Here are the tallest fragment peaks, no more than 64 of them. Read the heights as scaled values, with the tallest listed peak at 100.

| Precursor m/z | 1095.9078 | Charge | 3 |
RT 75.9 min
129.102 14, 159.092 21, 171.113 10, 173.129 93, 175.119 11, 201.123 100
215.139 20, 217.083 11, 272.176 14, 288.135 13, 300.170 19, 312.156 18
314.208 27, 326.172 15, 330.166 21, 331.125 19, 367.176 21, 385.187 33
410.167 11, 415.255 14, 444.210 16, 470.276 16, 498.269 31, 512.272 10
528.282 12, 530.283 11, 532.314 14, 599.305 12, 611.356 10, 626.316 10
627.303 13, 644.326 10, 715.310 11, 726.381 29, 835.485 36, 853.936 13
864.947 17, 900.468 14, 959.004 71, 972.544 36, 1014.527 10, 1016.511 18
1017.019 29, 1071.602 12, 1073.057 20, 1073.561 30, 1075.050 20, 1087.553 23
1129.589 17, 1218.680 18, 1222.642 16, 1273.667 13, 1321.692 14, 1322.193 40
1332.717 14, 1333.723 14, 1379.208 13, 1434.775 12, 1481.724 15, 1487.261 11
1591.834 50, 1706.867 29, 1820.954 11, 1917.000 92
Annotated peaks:
W immonium	159.092
y2-H2O	171.113
a2	173.129
b2	201.123
int. LT	215.139
int. TD	217.083
int. WI-CO	272.176
int. TW	288.135
int. WI	300.170
int. LTD-H2O	312.156
b3	314.208
int. IDP	326.172
int. LTD	330.166
int. TDN	331.125
int. PTW-H2O	367.176
int. PTW	385.187
b4	415.255
int. LTDN	444.210
int. PTWI	498.269
b5-H2O	512.272
int. WIID	528.282
b5	530.283
y5	532.314
int. PTWII	611.356
b6-H2O	626.316
b6-NH3	627.303
b6	644.326
int. PTWIID	726.381
y7	835.485
y15(2+)	853.936
y17(2+)	959.004
y8	972.544
y18(2+)	1016.511
y18(2+) iso1	1017.019
y9	1071.602
y19(2+)	1073.057
y19(2+) iso1	1073.561
y10	1218.680
y21(2+)	1222.642
y23(2+)	1321.692
y23(2+) iso1	1322.193
y11	1332.717
y11 iso1	1333.723
y14	1591.834
y15	1706.867
y17	1917.000
First choice: SILTDNPTWIIDPIDGTTNFVHRFPFVAV [99%]
Modified residues: none | Elemental formula: C154H229N37O43 | Calculated monoisotopic mass: 3284.6870 Da | Precursor mass error: +4.4 ppm | Intensity explained: 83% | Source protein: Inositol monophosphatase 1 (IMPA1, P29218) | Protein positions: 79-107 | Organism: Homo sapiens | Neutral mass: 3284.702 Da | Residues whose order the peaks leave open: S1-I2, P7-T8, W9-I10, P13-I14, G16-T18, R23-F24, P25-V29

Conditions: organism=Homo sapiens. Recorded for this sample: clinical group: histologically normal; time: adult; material: natural killer cells; extract: basic reversed-phase peptide fractionation; method: basic reversed-phase fractionation, LTQ Orbitrap Elite; fraction: 04. The fragments were produced by HCD.